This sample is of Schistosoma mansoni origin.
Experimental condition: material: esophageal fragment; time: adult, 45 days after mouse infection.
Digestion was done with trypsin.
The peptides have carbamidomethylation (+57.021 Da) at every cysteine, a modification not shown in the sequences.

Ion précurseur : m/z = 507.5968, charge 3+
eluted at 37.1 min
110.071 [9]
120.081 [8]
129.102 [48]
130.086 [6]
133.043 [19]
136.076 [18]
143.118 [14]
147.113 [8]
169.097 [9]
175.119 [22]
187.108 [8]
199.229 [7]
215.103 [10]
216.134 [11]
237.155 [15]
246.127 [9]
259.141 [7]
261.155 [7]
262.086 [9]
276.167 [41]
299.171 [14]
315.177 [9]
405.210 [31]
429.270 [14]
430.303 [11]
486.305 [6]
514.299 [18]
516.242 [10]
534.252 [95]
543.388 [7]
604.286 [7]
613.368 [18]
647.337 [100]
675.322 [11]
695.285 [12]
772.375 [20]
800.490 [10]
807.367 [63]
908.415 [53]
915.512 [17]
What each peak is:
175.119 → y1
276.167 → y2
405.210 → y3
534.252 → y4
647.337 → y5
807.367 → y6
908.415 → y7
216.134 → b2
514.299 → b5
613.368 → b6
259.141 → y2-NH3
516.242 → y4-H2O
486.305 → a5
262.086 → int TC
299.171 → int QGL
133.043 → C(cam) immonium
Best hit: SKQGLVTCLEETR
Confidence: confident
Other candidates: none
Formula: C62H109N19O23S
Theoretical neutral mass: 1519.7664 Da
Error: +1.4 ppm
Bonds covered: 9 of 12
Protein match: E1 ubiquitin-activating enzyme (A0A3Q0KRK3)
Protein positions: 222-234
Stretches of unproven order: S1-K2, Q3-L5
Further peaks fit a co-eluting peptide: VDEQIVLAK (2+, m/z 507.80): y1 147.113, b2 215.103, y4 430.303, y5 543.388, y7 800.490, y8 915.512